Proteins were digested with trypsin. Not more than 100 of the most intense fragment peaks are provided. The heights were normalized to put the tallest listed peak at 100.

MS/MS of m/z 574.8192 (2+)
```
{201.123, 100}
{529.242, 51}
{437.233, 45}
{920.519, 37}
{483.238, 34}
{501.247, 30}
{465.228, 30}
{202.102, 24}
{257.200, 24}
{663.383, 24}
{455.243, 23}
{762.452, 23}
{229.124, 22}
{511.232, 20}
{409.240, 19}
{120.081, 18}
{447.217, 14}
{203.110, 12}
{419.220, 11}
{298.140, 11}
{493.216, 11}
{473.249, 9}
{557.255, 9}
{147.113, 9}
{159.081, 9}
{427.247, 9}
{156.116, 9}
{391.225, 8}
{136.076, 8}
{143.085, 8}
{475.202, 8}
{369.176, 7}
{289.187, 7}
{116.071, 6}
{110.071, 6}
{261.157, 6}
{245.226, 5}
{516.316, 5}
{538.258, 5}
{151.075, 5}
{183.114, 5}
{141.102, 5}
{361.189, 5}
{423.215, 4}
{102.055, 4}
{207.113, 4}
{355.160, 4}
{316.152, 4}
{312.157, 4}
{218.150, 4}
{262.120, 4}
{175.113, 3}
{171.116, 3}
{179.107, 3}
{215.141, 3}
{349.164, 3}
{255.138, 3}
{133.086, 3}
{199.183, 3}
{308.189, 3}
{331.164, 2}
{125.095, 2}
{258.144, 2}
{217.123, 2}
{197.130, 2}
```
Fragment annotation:
y1 +K: 147.113
y2 +A: 218.150
y3 +A: 289.187
y5 +NL: 516.316
y6 +F: 663.383
y7 +V: 762.452
y9 +SA: 920.519
b3 +DIS: 316.152
b3-H2O: 298.140
b4-H2O: 369.176
a2: 201.123
int SAV: 258.144
int VFN: 361.189
Imm-F: 120.081
Proposed sequence: DISAVFNLAAK, confident, 99%
Calculated mass: 1147.6237 Da
Precursor error: +0.1 ppm
Backbone bonds with an ion: 8 of 10
Measured neutral mass: 1147.624 Da
Stretches of unproven order: D1-I2, N7-L8